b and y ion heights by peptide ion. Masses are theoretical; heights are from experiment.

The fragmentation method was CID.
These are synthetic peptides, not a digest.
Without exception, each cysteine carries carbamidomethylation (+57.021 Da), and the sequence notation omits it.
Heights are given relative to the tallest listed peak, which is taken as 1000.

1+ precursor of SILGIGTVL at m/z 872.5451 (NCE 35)
[371.229, 24] b4+
[484.313, 122] b5+
[502.324, 49] y5+
[541.334, 122] b6+
[559.345, 146] y6+
[642.382, 195] b7+
[672.429, 268] y7+
[741.451, 1000] b8+

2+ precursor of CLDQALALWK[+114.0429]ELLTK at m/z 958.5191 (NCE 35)
[274.122, 20] b2+
[361.245, 90] y3+
[389.149, 180] b3+
[474.329, 130] y4+
[517.208, 80] b4+
[572.840, 30] y8++
[588.245, 100] b5+
[603.371, 180] y5+
[608.358, 10] y9++
[657.337, 20] b10++
[664.900, 30] y10++
[700.419, 40] y11++
[701.329, 170] b6+
[721.858, 20] b11++
[764.448, 90] y12++
[772.366, 240] b7+
[778.401, 10] b12++
[821.962, 200] y13++
[845.509, 540] y6+
[878.504, 20] y14++
[885.450, 420] b8+
[1031.588, 1000] y7+
[1071.529, 230] b9+
[1144.672, 700] y8+
[1215.710, 900] y9+
[1313.667, 70] b10+
[1328.794, 480] y10+
[1399.831, 210] y11+
[1442.710, 50] b11+
[1527.889, 90] y12+
[1555.794, 110] b12+
[1642.916, 80] y13+
[1668.878, 130] b13+
[1769.925, 30] b14+

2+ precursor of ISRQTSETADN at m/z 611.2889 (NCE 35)
[248.088, 86] y2+
[319.125, 34] y3+
[357.224, 172] b3+
[420.173, 121] y4+
[485.283, 34] b4+
[487.749, 52] b9++
[545.262, 1000] b10++
[549.215, 86] y5+
[554.747, 17] y10++
[586.331, 121] b5+
[636.247, 52] y6+
[673.363, 69] b6+
[737.295, 34] y7+
[802.405, 310] b7+
[903.453, 190] b8+
[974.490, 345] b9+
[1089.517, 138] b10+

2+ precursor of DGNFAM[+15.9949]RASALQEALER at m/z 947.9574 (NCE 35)
[488.283, 62] y4+
[858.468, 1000] y7+
[890.444, 875] y16++
[929.505, 125] y8+

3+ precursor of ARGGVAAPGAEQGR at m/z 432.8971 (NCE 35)
[232.140, 20] y2+
[292.169, 110] b7++
[340.696, 60] b8++
[357.680, 1000] y7++
[360.199, 60] y3+
[369.206, 50] b9++
[393.199, 30] y8++
[404.725, 130] b10++
[469.246, 30] b11++
[489.242, 70] y4+
[512.294, 60] b6+
[533.275, 40] b12++
[560.279, 30] y5+
[561.786, 10] b13++
[583.331, 490] b7+
[617.300, 50] y6+
[714.353, 110] y7+

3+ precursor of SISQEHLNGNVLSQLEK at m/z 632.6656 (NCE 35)
[201.123, 30] b2+
[359.211, 20] y6++
[455.225, 10] b8++
[465.766, 10] y8++
[517.298, 20] y4+
[540.757, 40] b10++
[551.299, 10] y10++
[590.291, 220] b11++
[604.330, 170] y5+
[607.841, 10] y11++
[646.833, 20] b12++
[676.370, 20] y12++
[717.414, 290] y6+
[740.891, 20] y13++
[804.921, 20] y14++
[816.483, 40] y7+
[848.437, 1000] y15++
[875.442, 40] b16++
[909.442, 10] b8+
[987.547, 20] y9+
[1080.507, 20] b10+
[1179.575, 10] b11+